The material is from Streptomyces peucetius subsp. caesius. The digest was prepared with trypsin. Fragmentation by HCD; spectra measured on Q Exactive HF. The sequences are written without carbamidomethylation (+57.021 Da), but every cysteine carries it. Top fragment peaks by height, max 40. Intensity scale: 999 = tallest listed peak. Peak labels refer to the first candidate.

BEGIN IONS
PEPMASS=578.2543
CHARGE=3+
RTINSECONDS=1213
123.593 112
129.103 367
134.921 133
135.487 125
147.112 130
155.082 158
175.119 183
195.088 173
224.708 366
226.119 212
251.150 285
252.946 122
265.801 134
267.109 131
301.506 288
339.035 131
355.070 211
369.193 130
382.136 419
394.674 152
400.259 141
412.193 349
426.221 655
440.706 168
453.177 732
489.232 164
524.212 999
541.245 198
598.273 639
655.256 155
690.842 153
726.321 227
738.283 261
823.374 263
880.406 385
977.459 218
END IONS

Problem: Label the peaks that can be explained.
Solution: y(1) = 175.12; y(3) = 369.19; y(4) = 426.22; y(5) = 541.25; y(6) = 598.27; y(7) = 726.32; y(8) = 823.37; y(8)^2 = 412.19; y(9) = 880.41; y(9)^2 = 440.71; y(10) = 977.46; y(10)^2 = 489.23; b(2) = 267.11; b(3) = 382.14; b(4) = 453.18; b(5) = 524.21; b(6) = 655.26; b(7)-H2O = 738.28; internal-PG = 155.08; internal-GH = 195.09; internal-PQ = 226.12

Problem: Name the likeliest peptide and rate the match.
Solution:
- (+42.01)-SHDAAMTPGPQGDGHGR - high, 99%

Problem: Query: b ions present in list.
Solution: b2, b3, b4, b5 and b6.

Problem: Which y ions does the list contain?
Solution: y1, y3, y4, y5, y6, y7, y8, y9 and y10.

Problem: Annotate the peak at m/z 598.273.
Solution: The signal at m/z 598.273 is annotated y(6): the last 6 residues (GDGHGR), charge 1+.